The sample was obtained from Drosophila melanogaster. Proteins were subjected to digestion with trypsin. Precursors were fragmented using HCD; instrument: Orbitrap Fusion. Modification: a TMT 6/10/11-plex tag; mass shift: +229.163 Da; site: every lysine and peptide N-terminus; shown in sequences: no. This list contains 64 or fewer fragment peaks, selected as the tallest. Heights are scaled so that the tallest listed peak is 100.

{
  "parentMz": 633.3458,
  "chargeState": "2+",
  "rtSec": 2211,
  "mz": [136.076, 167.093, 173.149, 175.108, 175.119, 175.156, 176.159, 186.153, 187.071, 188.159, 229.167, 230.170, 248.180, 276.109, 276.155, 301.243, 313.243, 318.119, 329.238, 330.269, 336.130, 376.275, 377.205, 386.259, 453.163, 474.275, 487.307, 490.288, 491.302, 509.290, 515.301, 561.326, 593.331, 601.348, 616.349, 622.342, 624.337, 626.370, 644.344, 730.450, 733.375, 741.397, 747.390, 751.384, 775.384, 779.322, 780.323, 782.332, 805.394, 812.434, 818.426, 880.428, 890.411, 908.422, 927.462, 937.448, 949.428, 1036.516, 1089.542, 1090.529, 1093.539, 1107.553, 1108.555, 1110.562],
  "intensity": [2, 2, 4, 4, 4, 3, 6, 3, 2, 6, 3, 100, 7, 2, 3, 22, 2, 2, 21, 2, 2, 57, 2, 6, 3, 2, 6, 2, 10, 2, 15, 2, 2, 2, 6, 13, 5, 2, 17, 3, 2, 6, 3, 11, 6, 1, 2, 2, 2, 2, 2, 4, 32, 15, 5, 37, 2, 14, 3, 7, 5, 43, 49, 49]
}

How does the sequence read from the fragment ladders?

The precursor is at m/z 633.3458, its charge is 2+, and its neutral mass is 1264.677 Da.

y ladder (C-terminus first), start = water + proton (19.018):
y1 376.275: +357.257 = K(+229.16)
y2 491.302: +115.027 = D
y3 622.342: +131.040 = M
y4 751.384: +129.042 = E
y5 880.428: +129.044 = E
y6 937.448: +57.020 = G
Delta (MH+ - last y): 328.24 = V with the terminal +229.16

The b-ion series, read from the N-terminus, with a start of 1.007 (one proton):
b1 329.238: +328.231 = V with the terminal +229.16
b2 386.259: +57.021 = G
b3 515.301: +129.042 = E
b4 644.344: +129.043 = E
b5 775.384: +131.040 = M
b6 890.411: +115.027 = D
Gap from the last b ion to MH+ - H2O: 357.26 = K(+229.16)

The spectrum matches VGEEMDK, whose calculated mass is 1264.674 Da.

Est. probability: 0.99
Peak identities: tag ion (230.170), a1 (301.243), b1 (329.238), y1 (376.275), b2 (386.259), y2-NH3 (474.275), a3 (487.307), y2 (491.302), b3 (515.301), a4 (616.349), y3 (622.342), p-H2O++ (624.337), b4 (644.344), y4-H2O (733.375), a5 (747.390), y4 (751.384), b5 (775.384), y5 (880.428), b6 (890.411), y6 (937.448)